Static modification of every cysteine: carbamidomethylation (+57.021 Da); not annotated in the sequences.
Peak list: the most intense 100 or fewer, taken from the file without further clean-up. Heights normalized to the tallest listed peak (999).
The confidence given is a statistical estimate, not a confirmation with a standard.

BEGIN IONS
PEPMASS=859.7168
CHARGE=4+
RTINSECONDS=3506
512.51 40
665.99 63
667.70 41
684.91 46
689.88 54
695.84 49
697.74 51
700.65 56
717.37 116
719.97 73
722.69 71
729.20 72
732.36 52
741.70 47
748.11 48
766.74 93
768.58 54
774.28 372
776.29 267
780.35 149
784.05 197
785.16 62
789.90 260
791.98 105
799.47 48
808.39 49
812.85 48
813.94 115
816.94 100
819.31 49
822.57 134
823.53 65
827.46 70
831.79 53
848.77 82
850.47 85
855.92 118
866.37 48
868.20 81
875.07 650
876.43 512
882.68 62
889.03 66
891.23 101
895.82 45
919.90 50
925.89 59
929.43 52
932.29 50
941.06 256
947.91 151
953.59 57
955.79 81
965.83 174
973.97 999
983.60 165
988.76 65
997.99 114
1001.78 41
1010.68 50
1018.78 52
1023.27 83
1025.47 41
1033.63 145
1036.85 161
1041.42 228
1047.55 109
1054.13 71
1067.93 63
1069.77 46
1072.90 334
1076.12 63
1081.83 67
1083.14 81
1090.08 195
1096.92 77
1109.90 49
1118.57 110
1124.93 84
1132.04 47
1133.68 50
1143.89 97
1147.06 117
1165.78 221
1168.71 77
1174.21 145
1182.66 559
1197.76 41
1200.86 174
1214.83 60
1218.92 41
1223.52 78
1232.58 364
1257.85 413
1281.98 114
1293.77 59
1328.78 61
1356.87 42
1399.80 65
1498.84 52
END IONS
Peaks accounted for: b9-H2O at 848.77, y10-H2O at 955.79, b10 at 965.83, y10 at 973.97, b19^2+ at 983.60, b11-H2O at 1018.78, b11 at 1036.85, y11 at 1072.90, y12 at 1143.89, b12 at 1165.78, b24^2+ at 1182.66, y13 or y24^2+ at 1200.86, b25^2+ at 1232.58, y14 at 1257.85, b26^2+ at 1281.98, b13 at 1293.77, y15 at 1356.87
Suggested sequence: DGVVHGVTTVAEKTKEQVSNVGGAVVTGVTAVAQK
Match confidence: 99%
Not ruled out: none in contention
Calculated mass: 3434.8369 Da
Explained intensity: 33%
Bond coverage: 11 of 34
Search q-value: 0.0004
From protein: Alpha-synuclein (SNCA, A0A6J0U1H5)
Residues: 46-80
Observed mass: 3434.838 Da
Residues the ladder does not order: D1-V10, T14-S19, T27-K35

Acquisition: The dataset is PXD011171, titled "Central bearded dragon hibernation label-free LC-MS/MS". The sample was obtained from Pogona vitticeps. The protease used was trypsin. Instrument for these spectra: Orbitrap Fusion Lumos. The fragment scans are low resolution (about ±0.5 m/z).